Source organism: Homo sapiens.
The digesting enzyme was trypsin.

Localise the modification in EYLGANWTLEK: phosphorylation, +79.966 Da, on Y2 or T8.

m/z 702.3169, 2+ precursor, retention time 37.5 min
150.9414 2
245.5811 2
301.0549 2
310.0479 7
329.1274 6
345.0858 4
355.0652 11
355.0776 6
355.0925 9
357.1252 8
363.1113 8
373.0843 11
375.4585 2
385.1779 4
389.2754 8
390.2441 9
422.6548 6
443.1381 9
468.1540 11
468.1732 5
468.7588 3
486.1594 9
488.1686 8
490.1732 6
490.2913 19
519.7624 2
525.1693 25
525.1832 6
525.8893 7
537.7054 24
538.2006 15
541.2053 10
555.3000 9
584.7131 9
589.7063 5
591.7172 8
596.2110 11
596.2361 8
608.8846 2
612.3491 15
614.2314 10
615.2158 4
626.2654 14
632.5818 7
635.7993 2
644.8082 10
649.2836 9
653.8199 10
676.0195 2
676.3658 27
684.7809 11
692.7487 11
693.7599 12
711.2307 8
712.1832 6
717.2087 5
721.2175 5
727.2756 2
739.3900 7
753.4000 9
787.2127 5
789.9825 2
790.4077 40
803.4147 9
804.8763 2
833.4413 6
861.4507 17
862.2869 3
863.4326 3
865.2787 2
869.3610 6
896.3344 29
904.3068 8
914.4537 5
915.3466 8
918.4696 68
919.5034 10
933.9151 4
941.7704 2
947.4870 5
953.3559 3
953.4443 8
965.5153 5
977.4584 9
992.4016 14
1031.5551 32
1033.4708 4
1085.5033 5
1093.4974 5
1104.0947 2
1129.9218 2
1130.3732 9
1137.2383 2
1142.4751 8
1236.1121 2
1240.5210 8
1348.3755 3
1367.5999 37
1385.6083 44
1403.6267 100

EY(+79.97)LGANWTLEK, modified at Y2. The observation of y6+ at 790.4077, y8+ at 918.4696 and y9+ at 1031.5551 is consistent with Y2 and inconsistent with T8.

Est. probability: 0.99
Labelled peaks: 1403.6267 p+ | 918.4696 y8+ | 790.4077 y6+ | 1031.5551 y9+ | 896.3344 b7-H2O+ | 676.3658 y5+ | 525.1693 b4-H2O+ | 490.2913 y4+ | 861.4507 y7+ | 355.0652 b2-H2O+ | 373.0843 b2+ | 468.1540 b3-H2O+ | 596.2110 b5-H2O+ | 614.2314 b5+ | 486.1594 b3+ | 711.2307 b6-NH3+ | 345.0858 a2+